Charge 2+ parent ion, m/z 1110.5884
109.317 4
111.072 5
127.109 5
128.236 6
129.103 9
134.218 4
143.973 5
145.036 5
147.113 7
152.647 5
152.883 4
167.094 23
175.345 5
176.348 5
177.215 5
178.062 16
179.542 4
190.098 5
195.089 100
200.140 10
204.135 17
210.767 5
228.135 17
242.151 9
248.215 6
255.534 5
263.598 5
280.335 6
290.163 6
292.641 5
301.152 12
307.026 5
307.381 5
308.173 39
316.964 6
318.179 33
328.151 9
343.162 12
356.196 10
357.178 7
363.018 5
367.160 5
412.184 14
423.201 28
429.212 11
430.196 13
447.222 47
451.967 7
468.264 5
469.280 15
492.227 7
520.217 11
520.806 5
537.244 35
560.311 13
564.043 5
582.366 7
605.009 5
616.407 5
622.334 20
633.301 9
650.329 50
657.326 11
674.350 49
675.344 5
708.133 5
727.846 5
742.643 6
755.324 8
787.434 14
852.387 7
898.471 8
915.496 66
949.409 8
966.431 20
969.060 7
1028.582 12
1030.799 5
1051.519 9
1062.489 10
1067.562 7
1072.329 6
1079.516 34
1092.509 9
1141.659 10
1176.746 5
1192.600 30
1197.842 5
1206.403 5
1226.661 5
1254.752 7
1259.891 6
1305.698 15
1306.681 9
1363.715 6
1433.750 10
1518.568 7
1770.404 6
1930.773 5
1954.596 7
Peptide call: GHLDNISN(+0.98)NLLIGAINIENGK
Posterior probability: 0.90
Not ruled out: GHLDNISNN(+0.98)LLIGAINIENGK, 0.10
Too few site-determining ions to place the modification firmly.
Modifications: deamidation on N8; Calculated mass: 2219.1546 Da; Share of listed intensity explained: 70%; Bond coverage: 17 of 20; Observed mass: 2219.162 Da
Fragment matches (best match):
y1-H2O+	129.103
y1+	147.113
a2+	167.094
b2+	195.089
int. NI-CO	200.140
y2+	204.135
int. NI	228.135
int. IGA	242.151
b3-H2O+	290.163
y3-NH3+	301.152
b3+	308.173
y3+	318.179
int. LDN	343.162
int. GAIN	356.196
int. NIE	357.178
b4+	423.201
y4-H2O+	429.212
y4-NH3+	430.196
y4+	447.222
b5-NH3+	520.217
b5+	537.244
y5+	560.311
a6+	622.334
b6-NH3+	633.301
b6+	650.329
y6-NH3+	657.326
y6+	674.350
y7+	787.434
b8+	852.387
y9-NH3+	898.471
y9+	915.496
b9-NH3+	949.409
b9+	966.431
y10+	1028.582
a10+	1051.519
b10-NH3+	1062.489
b10+	1079.516
y11+	1141.659
b11+	1192.600
y12+	1254.752
b14+	1433.750

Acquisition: The sample was obtained from Homo sapiens. Conditions of this sample: clinical group: histologically normal; time: adult; material: heart; extract: basic reversed-phase peptide fractionation; method: basic reversed-phase fractionation, LTQ Orbitrap Velos; fraction: 18. Proteins were digested with trypsin. The data were collected using HCD fragmentation.